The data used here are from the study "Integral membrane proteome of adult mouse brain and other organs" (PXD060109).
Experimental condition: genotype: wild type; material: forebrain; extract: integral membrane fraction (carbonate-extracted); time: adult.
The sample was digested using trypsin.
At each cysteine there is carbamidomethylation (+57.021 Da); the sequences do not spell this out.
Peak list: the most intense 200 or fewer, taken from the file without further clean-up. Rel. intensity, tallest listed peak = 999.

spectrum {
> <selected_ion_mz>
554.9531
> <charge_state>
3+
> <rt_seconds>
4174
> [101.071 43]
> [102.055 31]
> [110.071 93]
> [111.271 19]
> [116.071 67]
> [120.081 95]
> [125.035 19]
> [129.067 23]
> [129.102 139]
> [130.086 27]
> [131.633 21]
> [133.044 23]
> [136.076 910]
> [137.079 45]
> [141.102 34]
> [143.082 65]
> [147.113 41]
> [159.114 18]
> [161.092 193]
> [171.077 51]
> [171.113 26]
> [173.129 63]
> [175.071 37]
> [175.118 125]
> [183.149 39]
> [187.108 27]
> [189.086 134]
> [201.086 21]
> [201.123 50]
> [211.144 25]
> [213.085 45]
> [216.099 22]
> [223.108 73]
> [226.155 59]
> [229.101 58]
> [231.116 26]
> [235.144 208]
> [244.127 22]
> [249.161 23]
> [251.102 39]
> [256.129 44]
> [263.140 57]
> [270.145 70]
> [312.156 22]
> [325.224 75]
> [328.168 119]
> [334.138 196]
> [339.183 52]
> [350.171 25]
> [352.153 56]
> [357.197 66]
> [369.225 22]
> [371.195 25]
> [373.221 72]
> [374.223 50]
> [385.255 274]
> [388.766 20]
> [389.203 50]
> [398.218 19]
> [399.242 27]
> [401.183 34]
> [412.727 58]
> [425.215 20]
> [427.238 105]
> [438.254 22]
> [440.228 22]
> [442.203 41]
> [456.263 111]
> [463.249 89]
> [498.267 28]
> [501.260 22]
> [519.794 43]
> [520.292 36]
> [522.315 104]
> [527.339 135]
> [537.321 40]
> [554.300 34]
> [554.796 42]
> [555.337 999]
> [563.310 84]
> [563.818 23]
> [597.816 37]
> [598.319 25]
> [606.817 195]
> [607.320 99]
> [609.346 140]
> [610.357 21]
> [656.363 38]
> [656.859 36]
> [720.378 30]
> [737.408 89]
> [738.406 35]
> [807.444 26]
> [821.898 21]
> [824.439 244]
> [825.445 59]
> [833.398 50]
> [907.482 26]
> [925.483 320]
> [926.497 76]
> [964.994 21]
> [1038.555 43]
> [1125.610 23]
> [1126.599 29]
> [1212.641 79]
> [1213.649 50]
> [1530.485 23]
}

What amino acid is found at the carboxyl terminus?
It is arginine (R).

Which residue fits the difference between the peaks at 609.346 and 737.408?
The two peaks differ by 128.062; this matches glutamine (Q), residue mass 128.059.

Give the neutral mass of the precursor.
M = (m/z − 1.00728) × 3 = 1661.837 Da.

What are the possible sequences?
TSYVSSLTSQSHPLR (very high)

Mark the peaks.
Imm-Q = 101.07 | Imm-H = 110.07 | Imm-Y = 136.08 | Imm-Y+i = 137.08 | internal VS-CO = 159.11 | a2 = 161.09 | b2-H2O = 171.08 | internal SL-CO = 173.13 | internal SS = 175.07 | y1 = 175.12 | internal PL-CO = 183.15 | internal VS = 187.11 | b2 = 189.09 | internal SL = 201.12 | internal PL = 211.14 | internal SQ = 216.10 | internal SY-CO = 223.11 | internal YV-CO = 235.14 | internal SY = 251.10 | internal YV = 263.14 | b3-H2O = 334.14 | internal SYV = 350.17 | b3 = 352.15 | y3 = 385.26 | internal SSLT = 389.20 | y7²⁺ = 412.73 | y8²⁺ = 463.25 | y9²⁺ = 519.79 | y9²⁺+i = 520.29 | y4 = 522.32 | y10²⁺ = 563.31 | y11-H2O²⁺ = 597.82 | y11-H2O²⁺+i = 598.32 | y11²⁺ = 606.82 | y11²⁺+i = 607.32 | y5 = 609.35 | y12²⁺ = 656.36 | y6-NH3 = 720.38 | y6 = 737.41 | y6+i = 738.41 | y7 = 824.44 | y7+i = 825.45 | y8-H2O = 907.48 | y8 = 925.48 | y9 = 1038.56 | y10 = 1125.61 | y11 = 1212.64 | y11+i = 1213.65

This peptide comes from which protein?
Voltage-dependent N-type calcium channel subunit alpha-1B (Cacna1b, O55017), residues 2282 to 2296.

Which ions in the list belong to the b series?
b2 and b3.

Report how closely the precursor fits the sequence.
Error in ppm: +0.1 (calculated m/z 554.9530).

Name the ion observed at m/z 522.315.
mz=522.315; ion=y4; description=the last 4 residues (HPLR), charge 1+